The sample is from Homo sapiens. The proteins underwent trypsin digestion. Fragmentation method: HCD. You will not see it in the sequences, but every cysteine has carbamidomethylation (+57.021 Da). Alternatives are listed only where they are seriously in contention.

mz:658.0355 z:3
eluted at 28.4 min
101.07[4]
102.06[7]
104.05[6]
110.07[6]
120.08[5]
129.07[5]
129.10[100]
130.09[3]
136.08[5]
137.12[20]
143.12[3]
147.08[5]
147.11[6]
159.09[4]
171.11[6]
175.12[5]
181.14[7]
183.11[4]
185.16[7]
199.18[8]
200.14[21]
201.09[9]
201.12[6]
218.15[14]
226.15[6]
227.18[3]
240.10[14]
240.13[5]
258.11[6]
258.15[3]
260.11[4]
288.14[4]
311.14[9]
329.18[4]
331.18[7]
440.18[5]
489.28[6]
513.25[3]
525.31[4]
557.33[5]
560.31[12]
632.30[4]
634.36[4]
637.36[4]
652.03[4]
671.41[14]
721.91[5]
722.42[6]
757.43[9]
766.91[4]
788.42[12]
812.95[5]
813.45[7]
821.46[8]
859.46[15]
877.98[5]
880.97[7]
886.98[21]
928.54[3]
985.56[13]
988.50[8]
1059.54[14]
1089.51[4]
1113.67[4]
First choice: AKMQASIEKGGSLPKVEAK [almost certain]
PTMs: none
Share of listed intensity explained: 56%
Bonds covered: 12 of 18
From protein: Nucleophosmin (NPM1, P06748)
Observed mass: 1971.085 Da
Order not fixed by the main ion series: S6-E8, G11-L13, P14-V16
Peak assignments:
| m/z | ion |
|---|---|
| 129.10 | y1-H2O |
| 886.98 | y17++ |
| 200.14 | b2 |
| 671.41 | y6 |
| 218.15 | y2 |
| 985.56 | y10 |
| 757.43 | y15++ |
| 821.46 | y16++ |
| 102.06 | E immonium |
| 331.18 | b3 |
| 813.45 | b16++ |
| 104.05 | M immonium |
| 201.12 | y2-NH3 |
| 147.11 | y1 |
| 722.42 | y14++ isotope |
| 240.13 | int GSL-H2O |
| 877.98 | b17++ |
| 812.95 | y16-NH3++ |
| 557.33 | y11++ |
| 721.91 | y14++ |
| 652.03 | p-H2O+++ |
| 634.36 | y18+++ |
| 101.07 | Q immonium |
| 1113.67 | y11 |
| 183.11 | b2-NH3 |
| 329.18 | y3-H2O |
| 928.54 | y9 |
| 258.15 | int GSL |
| 130.09 | y1-NH3 |
| 513.25 | b5-NH3 |